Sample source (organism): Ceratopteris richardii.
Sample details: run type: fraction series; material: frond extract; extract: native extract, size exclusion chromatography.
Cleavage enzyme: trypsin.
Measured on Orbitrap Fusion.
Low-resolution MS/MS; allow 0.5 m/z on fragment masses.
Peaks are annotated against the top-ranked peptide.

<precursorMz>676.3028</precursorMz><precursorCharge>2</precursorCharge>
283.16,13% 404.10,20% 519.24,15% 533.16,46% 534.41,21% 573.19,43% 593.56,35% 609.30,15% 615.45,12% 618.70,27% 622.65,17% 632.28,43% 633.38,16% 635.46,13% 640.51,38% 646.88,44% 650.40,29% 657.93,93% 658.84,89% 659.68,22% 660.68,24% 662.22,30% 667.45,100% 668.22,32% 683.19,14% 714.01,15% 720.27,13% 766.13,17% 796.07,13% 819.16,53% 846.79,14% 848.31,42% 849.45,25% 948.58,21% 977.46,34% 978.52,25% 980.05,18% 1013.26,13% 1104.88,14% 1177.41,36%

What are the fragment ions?
404.10 (y4) | 533.16 (y5 +E) | 632.28 (y6 +V) | 848.31 (y8 +SE) | 977.46 (y9 +E) | 720.27 (b7) | 819.16 (b8 +V) | 1177.41 (b12) | 573.19 (b6-H2O) | 667.45 (p-H2O++) | 633.38 (y6 M+1) | 849.45 (y8 M+1) | 978.52 (y9 M+1)

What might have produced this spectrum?
SDATESEVESAAR
Reliability: 99%

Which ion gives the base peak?
m/z 667.45 is due to p-H2O++, that is, the whole peptide after loss of water.